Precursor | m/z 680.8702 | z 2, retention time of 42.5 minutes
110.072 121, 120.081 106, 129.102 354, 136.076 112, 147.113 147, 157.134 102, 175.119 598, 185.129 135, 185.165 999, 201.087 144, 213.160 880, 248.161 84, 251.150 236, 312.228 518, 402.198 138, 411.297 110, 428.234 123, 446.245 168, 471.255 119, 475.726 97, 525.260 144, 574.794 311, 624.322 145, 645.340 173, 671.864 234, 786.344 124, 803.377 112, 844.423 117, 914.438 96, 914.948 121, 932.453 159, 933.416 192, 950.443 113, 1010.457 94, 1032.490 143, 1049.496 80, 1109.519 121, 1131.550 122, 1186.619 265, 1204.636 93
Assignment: IVVVFGAGGDRDR
How sure: 0.99
Modified residues: none; Formula: C59H97N19O18; Error: -0.0 ppm; Cleavages seen: 7 of 12; Species: Paracoccus denitrificans; Precursor neutral mass: 1359.726 Da
Identified fragments: {"120.081": "F immonium", "175.119": "y1", "185.165": "a2", "213.160": "b2", "312.228": "b3", "411.297": "b4", "428.234": "y3-H2O", "446.245": "y3", "475.726": "y9^2", "525.260": "y10^2", "574.794": "y11^2", "624.322": "y12^2", "671.864": "prec-H2O^2", "786.344": "y8-NH3", "803.377": "y8", "933.416": "y9-NH3", "950.443": "y9", "1032.490": "y10-NH3", "1131.550": "y11-NH3", "1186.619": "b12"}

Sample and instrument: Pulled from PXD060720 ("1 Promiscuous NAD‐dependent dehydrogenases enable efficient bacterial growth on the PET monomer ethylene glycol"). Source species: Paracoccus denitrificans SD1. Sample conditions: material: cells. The digesting enzyme was trypsin. Data were collected with HCD fragmentation on Orbitrap Exploris 480.